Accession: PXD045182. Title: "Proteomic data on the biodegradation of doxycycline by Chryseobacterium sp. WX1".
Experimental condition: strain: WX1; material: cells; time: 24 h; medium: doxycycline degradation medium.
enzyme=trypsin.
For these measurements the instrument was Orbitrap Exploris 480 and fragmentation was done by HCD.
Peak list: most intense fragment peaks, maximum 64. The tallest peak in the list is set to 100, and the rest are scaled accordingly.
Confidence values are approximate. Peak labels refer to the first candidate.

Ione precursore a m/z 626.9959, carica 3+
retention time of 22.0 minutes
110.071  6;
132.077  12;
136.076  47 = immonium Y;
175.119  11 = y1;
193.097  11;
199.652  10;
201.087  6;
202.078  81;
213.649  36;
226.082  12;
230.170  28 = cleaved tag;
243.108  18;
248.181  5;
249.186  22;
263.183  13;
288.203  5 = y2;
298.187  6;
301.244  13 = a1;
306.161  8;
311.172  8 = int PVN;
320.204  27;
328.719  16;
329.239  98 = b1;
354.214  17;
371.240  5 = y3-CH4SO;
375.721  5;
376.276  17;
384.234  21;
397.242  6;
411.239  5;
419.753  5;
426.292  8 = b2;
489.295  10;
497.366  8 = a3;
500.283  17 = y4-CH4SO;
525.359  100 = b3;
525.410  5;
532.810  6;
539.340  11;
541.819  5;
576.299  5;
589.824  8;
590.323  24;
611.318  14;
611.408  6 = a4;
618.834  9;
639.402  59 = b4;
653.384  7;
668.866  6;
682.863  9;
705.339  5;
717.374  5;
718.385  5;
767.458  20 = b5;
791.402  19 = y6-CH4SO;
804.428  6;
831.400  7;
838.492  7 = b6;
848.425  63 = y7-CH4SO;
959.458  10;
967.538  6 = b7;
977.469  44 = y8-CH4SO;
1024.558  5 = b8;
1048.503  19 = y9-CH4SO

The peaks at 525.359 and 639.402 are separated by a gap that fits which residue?
It works out to 114.043, which fits asparagine (N) (residue mass 114.043).

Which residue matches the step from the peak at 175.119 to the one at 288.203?
The residue mass of leucine or isoleucine (L/I) is 113.084, which matches the gap of 113.084.

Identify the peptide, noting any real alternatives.
* (tmt)-VPVNQAEGYQEM(ox)IR [0.90]

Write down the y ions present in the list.
y1 and y2.

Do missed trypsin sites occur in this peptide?
No, none.

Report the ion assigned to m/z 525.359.
The ion at m/z 525.359 is b3, corresponding to the first 3 residues (VPV), charge 1+.